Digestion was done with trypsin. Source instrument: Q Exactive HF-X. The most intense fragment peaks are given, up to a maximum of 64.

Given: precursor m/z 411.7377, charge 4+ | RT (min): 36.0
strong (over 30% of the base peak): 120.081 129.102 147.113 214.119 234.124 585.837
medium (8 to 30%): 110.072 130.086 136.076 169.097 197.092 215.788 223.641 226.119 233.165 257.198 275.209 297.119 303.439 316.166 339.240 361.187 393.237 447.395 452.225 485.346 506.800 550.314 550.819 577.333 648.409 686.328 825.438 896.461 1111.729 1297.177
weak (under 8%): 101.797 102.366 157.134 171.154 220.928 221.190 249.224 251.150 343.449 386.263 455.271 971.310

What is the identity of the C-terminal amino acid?
Lysine, symbol K.

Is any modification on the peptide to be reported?
No, none.

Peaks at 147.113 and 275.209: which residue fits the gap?
The distance between the peaks is 128.096, which fits the residue mass of lysine (K), 128.095.

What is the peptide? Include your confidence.
VNFLASNLHYPLKK [firm]

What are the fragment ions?
110.07 -> imm. H, 120.08 -> imm. F, 129.10 -> y1-18, 130.09 -> y1-17, 136.08 -> imm. Y, 147.11 -> y1, 197.09 -> b2-17, 214.12 -> b2, 251.15 -> internal LH, 257.20 -> y2-18, 275.21 -> y2, 339.24 -> internal PLK, 361.19 -> b3, 393.24 -> y6^2, 452.23 -> internal SNLH, 485.35 -> y4, 506.80 -> y8^2, 550.31 -> y9^2, 585.84 -> y10^2, 648.41 -> y5

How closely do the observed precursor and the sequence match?
That is an error of +1.3 ppm, since the calculated m/z is 411.7372.